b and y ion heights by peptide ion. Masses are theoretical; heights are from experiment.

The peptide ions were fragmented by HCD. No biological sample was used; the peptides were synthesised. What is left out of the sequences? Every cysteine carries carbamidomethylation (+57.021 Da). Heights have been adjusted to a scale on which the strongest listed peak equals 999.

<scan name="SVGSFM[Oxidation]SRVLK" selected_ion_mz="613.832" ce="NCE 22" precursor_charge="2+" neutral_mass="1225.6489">
<Mz>520.781 1040.556 147.113 1080.551 967.467 260.197 187.108 896.502 540.779 492.271 570.316 868.398 484.237 749.434</Mz>
<int>999 619 356 340 230 206 193 154 85 78 74 72 64 57</int>
<annotation>"y9^2+" "y9" "y1" "b10" "b9" "y2" "b2" "y7" "b10^2+" "y8^2+" "y10^2+" "b8" "b9^2+" "y6"</annotation>
</scan>

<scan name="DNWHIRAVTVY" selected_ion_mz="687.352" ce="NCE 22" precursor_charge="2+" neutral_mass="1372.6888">
<Mz>596.815 547.281 182.081 629.838 992.506 708.404 666.299 496.757 821.488 382.197 553.215 572.817 958.547 281.150 230.077 1093.554 822.401 447.222</Mz>
<int>999 615 374 303 222 154 150 138 129 128 122 110 104 81 65 60 44 37</int>
<annotation>"b10^2+" "b9^2+" "y1" "y10^2+" "b8" "y6" "b5" "b8^2+" "y7" "y3" "b4" "y9^2+" "y8" "y2" "b2" "b9" "b6" "b7^2+"</annotation>
</scan>

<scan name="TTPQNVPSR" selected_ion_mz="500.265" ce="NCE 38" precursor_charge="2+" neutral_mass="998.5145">
<Mz>797.426 572.315 399.217 700.374 359.204 175.119 203.103 458.272 350.690</Mz>
<int>999 963 569 553 514 236 207 205 41</int>
<annotation>"y7" "y5" "y7^2+" "y6" "y3" "y1" "b2" "y4" "y6^2+"</annotation>
</scan>

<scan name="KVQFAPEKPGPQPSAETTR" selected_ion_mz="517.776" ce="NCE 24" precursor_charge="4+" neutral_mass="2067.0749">
<Mz>381.193 761.379 503.298 574.335 654.359 577.294 747.881 506.257 287.671 664.326 498.923 377.214 541.803 356.229 800.430 570.786 590.330 746.401 252.152 436.575 175.119 276.167 781.920 634.833 289.151 393.889 1140.564 497.937 928.525 699.355 468.926 253.632 464.766 336.197 671.388 400.719 846.441 228.171 783.400</Mz>
<int>999 922 718 687 636 495 487 280 260 259 199 197 155 152 90 68 55 54 52 51 38 34 32 30 30 29 28 25 23 21 17 15 11 10 9 9 8 8 8</int>
<annotation>"y7^2+" "y7" "b4" "b5" "b12^2+" "y5" "y14^2+" "y4" "b5^2+" "y6" "y14^3+" "y3" "b10^2+" "b3" "b7" "y11^2+" "b11^2+" "b14^2+" "b4^2+" "b12^3+" "y1" "y2" "b15^2+" "y12^2+" "y5^2+" "b11^3+" "y11" "b14^3+" "b8" "y13^2+" "b13^3+" "y4^2+" "b8^2+" "b6^2+" "b6" "b7^2+" "b16^2+" "b2" "y15^2+"</annotation>
</scan>

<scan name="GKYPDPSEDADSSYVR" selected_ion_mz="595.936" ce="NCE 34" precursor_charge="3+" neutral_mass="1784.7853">
<Mz>611.315 726.342 175.119 524.283 186.124 797.379 561.267 912.406 349.187 437.251 274.187 989.421 1041.448 1128.480 745.352 874.394 613.270 446.240 373.179</Mz>
<int>999 816 466 456 355 335 331 320 311 253 162 122 100 85 46 40 32 30 25</int>
<annotation>"y5" "y6" "y1" "y4" "b2" "y7" "b5" "y8" "b3" "y3" "y2" "b9" "y9" "y10" "b7" "b8" "y11^2+" "b4" "b7^2+"</annotation>
</scan>

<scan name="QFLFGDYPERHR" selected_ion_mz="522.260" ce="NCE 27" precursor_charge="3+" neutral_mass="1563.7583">
<Mz>588.781 515.247 429.222 645.323 175.119 276.134 718.857 389.218 486.736 234.643 312.178 347.691</Mz>
<int>999 834 701 634 118 103 92 64 60 20 17 15</int>
<annotation>"y9^2+" "y8^2+" "y6^2+" "y10^2+" "y1" "b2" "y11^2+" "b3" "y7^2+" "y3^2+" "y2" "y5^2+"</annotation>
</scan>

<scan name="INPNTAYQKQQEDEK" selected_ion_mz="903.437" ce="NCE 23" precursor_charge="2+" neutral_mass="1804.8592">
<Mz>789.873 904.437 846.895 276.155 1195.559 1530.718 830.384 1266.596 1032.496 228.134 776.342 391.182 648.284 611.315 1367.644 1578.740 1158.590 774.378 520.225 1415.691 439.230 147.113</Mz>
<int>999 771 120 93 61 40 36 34 34 34 29 29 26 24 23 23 20 11 11 10 9 8</int>
<annotation>"y13^2+" "y7" "y14^2+" "y2" "y9" "b13" "b14^2+" "y10" "y8" "b2" "y6" "y3" "y5" "b6" "y11" "y13" "b10" "b7" "y4" "b12" "b4" "y1"</annotation>
</scan>

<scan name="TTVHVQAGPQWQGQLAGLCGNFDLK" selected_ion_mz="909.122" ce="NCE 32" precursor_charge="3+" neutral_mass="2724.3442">
<Mz>1023.493 1019.527 1094.530 1094.534 853.387 794.416 538.298 693.357 666.357 1207.614 737.394 147.113 439.230 603.307 260.197 1392.694 966.471 966.475 1205.606 695.847 667.336</Mz>
<int>999 903 817 817 597 480 420 388 332 306 300 286 254 245 234 221 188 188 187 138 118</int>
<annotation>"y9" "b10" "y10" "y20^2+" "y7" "b8" "b5" "y6" "b6" "y11" "b7" "y1" "b4" "b11^2+" "y2" "y13" "y8" "y17^2+" "b11" "b13^2+" "b12^2+"</annotation>
</scan>

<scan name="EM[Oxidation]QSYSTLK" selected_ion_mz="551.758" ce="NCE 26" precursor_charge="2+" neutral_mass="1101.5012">
<Mz>448.277 698.372 826.430 611.340 147.113 260.197 361.245 277.085 487.237 413.719 405.144 492.176 973.466 655.239</Mz>
<int>999 814 730 527 275 240 234 166 135 116 33 21 17 6</int>
<annotation>"y4" "y6" "y7" "y5" "y1" "y2" "y3" "b2" "y8^2+" "y7^2+" "b3" "b4" "y8" "b5"</annotation>
</scan>

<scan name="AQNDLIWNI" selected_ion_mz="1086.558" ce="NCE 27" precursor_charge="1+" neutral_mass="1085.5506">
<Mz>542.257 655.341 429.173 841.420 200.103 545.308</Mz>
<int>999 866 645 482 214 155</int>
<annotation>"b5" "b6" "b4" "b7" "b2" "y4"</annotation>
</scan>

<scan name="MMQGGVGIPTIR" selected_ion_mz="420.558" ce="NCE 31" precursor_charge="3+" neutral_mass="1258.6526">
<Mz>486.303 175.119 505.190 661.280 243.655 288.203 656.409 389.251 263.088 391.147 448.168 599.388</Mz>
<int>999 428 165 118 80 79 77 71 54 46 36 18</int>
<annotation>"y4" "y1" "b5" "b7" "y4^2+" "y2" "y6" "y3" "b2" "b3" "b4" "y5"</annotation>
</scan>